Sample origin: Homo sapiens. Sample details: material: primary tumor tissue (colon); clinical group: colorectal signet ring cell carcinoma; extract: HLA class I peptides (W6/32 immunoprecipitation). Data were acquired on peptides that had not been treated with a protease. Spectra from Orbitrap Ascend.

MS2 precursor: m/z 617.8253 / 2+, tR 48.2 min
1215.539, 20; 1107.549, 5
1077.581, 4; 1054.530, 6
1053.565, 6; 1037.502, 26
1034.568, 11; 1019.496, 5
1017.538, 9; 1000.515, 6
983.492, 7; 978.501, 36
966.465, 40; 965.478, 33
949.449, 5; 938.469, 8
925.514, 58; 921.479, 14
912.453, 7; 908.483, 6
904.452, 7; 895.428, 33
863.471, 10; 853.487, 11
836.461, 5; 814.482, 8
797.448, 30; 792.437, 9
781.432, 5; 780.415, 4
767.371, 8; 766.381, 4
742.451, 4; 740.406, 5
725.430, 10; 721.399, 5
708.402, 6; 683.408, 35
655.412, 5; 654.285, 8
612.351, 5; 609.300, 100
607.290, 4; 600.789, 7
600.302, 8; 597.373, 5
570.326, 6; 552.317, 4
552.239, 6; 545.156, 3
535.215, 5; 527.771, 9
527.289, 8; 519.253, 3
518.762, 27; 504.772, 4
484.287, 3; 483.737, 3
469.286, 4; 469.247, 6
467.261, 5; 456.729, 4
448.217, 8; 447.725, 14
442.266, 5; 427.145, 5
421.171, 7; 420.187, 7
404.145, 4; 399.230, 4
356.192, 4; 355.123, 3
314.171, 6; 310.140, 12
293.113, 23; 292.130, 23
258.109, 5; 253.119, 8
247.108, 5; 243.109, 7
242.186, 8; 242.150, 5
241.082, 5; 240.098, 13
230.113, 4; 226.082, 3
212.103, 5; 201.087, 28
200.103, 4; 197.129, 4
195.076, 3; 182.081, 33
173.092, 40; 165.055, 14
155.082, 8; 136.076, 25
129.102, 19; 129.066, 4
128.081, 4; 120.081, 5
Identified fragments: 136.076 = Y immonium, 173.092 = a2, 182.081 = y1, 201.087 = b2, 242.150 = internal-QL, 242.186 = internal-LK, 243.109 = internal-NQ, 292.130 = y2-H2O, 293.113 = y2-NH3, 310.140 = y2, 314.171 = b3, 356.192 = internal-QLN, 399.230 = b7(2+), 420.187 = y3-H2O, 421.171 = y3-NH3, 442.266 = b4, 484.287 = internal-KQLN, 527.289 = b9(2+), 535.215 = y4-NH3, 552.239 = y4, 552.317 = b5-H2O, 570.326 = b5, 655.412 = a6, 683.408 = b6, 797.448 = b7, 904.452 = y7-NH3, 908.483 = b8-NH3, 921.479 = y7, 925.514 = b8, 1017.538 = y8-NH3, 1034.568 = y8, 1053.565 = b9
Matches:
- AELKQLNQQY (prob. 99%)
Modified residues: none
Molecular formula: C54H87N15O18
Mass error: +0.6 ppm
Matched intensity: 40%
Backbone bonds with an ion: 8 of 9
From protein: Origin recognition complex subunit 2 (ORC2, Q13416)
Order taken from the database: A1-E2
Likely also present: QEDAARLQAAY, charge 2, m/z 618.30; its peaks: 253.119 = y2, 258.109 = b2, 721.399 = y6, 792.437 = y7, 863.471 = y8, 912.453 = b8, 978.501 = y9, 983.492 = b9, 1054.530 = b10, 1107.549 = y10